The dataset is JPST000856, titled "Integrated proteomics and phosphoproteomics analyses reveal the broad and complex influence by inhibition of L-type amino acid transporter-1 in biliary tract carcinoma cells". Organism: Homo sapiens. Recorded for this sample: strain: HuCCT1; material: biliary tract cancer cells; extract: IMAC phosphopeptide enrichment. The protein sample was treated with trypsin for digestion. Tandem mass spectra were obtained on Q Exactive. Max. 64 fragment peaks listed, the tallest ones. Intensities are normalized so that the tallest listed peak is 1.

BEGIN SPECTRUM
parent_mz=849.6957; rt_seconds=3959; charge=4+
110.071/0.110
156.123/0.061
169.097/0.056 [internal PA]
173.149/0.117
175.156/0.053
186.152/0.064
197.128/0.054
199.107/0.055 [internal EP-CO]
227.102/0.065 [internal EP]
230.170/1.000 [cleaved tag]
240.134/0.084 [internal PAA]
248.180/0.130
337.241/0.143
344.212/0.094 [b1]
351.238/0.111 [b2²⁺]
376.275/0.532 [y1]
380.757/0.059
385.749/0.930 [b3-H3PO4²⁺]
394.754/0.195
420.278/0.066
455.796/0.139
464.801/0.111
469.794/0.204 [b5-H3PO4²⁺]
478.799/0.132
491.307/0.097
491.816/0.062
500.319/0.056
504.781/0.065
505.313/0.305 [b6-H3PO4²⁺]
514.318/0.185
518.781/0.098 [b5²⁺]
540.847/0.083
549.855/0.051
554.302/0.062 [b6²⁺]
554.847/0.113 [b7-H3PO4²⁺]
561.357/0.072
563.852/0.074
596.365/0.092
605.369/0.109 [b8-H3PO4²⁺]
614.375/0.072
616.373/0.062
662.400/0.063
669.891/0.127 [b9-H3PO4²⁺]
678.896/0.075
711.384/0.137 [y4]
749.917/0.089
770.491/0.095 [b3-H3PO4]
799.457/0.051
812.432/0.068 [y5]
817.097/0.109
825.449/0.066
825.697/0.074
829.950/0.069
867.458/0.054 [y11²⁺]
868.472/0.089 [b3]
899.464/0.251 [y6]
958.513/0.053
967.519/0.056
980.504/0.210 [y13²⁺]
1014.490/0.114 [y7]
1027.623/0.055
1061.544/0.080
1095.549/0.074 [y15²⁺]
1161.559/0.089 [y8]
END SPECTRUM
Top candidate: (tmt)-NK(tmt)S(ph)PAAVTEPETNK(tmt)FDSTGYDK(tmt) (confidence 99%)
Elemental formula: C135[13C]16H240N31[15N]4O50P
Precursor mass error: +2.0 ppm
Intensity explained: 61%
Bonds covered: 14 of 21
Observed mass: 3394.754 Da
Order not shown by the fragments: P4-A5, T8-E9, P10-E11, T12-K14, G19-D21